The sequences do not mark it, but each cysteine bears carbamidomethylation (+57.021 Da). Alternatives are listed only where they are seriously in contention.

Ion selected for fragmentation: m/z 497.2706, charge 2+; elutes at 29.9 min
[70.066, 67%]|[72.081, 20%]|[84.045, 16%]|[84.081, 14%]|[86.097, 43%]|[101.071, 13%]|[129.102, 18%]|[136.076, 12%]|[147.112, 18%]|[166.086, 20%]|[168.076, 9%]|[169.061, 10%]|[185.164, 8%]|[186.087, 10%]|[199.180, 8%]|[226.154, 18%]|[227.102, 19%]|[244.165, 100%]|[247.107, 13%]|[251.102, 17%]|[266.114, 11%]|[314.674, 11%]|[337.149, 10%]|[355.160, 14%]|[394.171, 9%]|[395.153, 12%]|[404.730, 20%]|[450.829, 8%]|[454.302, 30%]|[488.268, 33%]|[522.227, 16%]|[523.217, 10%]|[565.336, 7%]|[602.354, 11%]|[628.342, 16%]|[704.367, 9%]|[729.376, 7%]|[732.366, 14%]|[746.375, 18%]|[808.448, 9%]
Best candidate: QGPEQPLPK (confident, 99%)
Formula: C44H72N12O14
Calculated monoisotopic mass: 992.5291 Da
Backbone bonds with an ion: 4 of 8
Protein's organism: Mus musculus
Order not fixed by the main ion series: Q1-G2, P3-Q5, P6-L7
Marked peaks: 147.112: y1 | 244.165: y2 | 454.302: y4 | 808.448: y7 | 404.730: y7++ | 186.087: b2 | 129.102: y1-H2O | 226.154: y2-H2O | 565.336: y5-NH3 | 168.076: b2-H2O | 169.061: b2-NH3 | 266.114: b3-NH3 | 394.171: b4-H2O | 395.153: b4-NH3 | 522.227: b5-H2O | 523.217: b5-NH3 | 732.366: b7-H2O | 101.071: a1 | 488.268: prec-H2O++ | 227.102: int. PE | 337.149: int. PEQ-H2O | 355.160: int. PEQ | 70.066: imm. P | 84.045: imm. E-H2O | 84.081: imm. K-NH3 | 86.097: imm. L/I

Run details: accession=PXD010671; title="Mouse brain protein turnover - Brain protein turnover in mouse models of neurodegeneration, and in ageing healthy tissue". The origin of the sample is Mus musculus. Experimental condition: medium: heavy lysine (13C6-lysine) diet. The protease used was trypsin. How were the spectra acquired? On Q Exactive, using HCD.